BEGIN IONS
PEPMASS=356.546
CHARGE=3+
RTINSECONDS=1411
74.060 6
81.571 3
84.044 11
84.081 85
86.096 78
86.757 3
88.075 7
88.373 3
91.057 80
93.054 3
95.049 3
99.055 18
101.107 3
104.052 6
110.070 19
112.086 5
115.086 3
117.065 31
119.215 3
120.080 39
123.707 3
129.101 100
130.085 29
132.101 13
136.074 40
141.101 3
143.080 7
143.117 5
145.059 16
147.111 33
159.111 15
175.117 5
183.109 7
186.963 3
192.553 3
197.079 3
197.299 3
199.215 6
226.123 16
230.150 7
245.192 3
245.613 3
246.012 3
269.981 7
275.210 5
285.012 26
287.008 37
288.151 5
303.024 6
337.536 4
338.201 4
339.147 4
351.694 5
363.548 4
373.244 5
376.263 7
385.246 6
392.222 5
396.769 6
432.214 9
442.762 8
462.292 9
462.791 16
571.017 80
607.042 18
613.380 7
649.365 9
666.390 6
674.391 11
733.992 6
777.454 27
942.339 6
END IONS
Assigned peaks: y1 +K 147.111; y1^2+ 74.060; y2 +K 275.210; y3 +T 376.263; y6^2+ +RIF 396.769; y7^2+ +M 462.292; y8^3+ +S 337.536; b2 +GS 145.059; b4 +MR 432.214; y1-H2O 129.101; y1-NH3 130.085; a2 117.065; imm(K-NH3) 84.081; imm(L/I) 86.096; imm(K) 101.107; imm(M) 104.052; imm(R-NH3) 112.086; imm(F) 120.080
Proposed peptide: GSMRIFTKK, almost certain, 99%
Formula: C47H82N14O12S
Monoisotopic mass: 1066.5957 Da
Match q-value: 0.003
Neutral mass: 1066.616 Da
Order not fixed by the main ion series: I5-F6

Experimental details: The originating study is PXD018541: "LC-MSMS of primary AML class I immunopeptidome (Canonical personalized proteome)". Organism(s): Homo sapiens. Recorded for this sample: material: leukemic blasts; clinical group: acute myeloid leukemia; extract: MHC class I peptides. Protease digestion: not performed. Mass spectrometer used: Q Exactive HF.